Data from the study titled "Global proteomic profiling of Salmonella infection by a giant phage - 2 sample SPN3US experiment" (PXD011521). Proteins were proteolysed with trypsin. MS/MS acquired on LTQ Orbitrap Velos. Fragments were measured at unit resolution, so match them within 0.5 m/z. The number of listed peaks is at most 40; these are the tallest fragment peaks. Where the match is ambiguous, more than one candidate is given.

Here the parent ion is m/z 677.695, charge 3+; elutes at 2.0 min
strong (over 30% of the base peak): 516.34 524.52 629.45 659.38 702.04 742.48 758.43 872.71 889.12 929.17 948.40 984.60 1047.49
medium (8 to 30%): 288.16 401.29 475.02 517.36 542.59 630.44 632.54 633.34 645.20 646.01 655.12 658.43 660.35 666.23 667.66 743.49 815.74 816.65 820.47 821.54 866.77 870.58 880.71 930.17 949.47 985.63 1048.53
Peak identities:
y2: 288.16
y3: 401.29
y4: 516.34
y5: 629.45
y6: 742.48
y7: 870.58
y8: 984.60
y9(2+): 542.59
y15(2+): 889.12
b7: 820.47
b8: 948.40
b8(2+): 475.02
b9: 1047.49
b9(2+): 524.52
b12(2+): 702.04
b13(2+): 758.43
b15(2+): 872.71
b16(2+): 929.17
y4 iso1: 517.36
y5 iso1: 630.44
y6 iso1: 743.49
b8 iso1: 949.47
y8 iso1: 985.63
b9 iso1: 1048.53
Candidates, best first:
* [Acetyl]-VLSESDFQVNQLLDILR | 0.75
Neutral mass: 2030.063 Da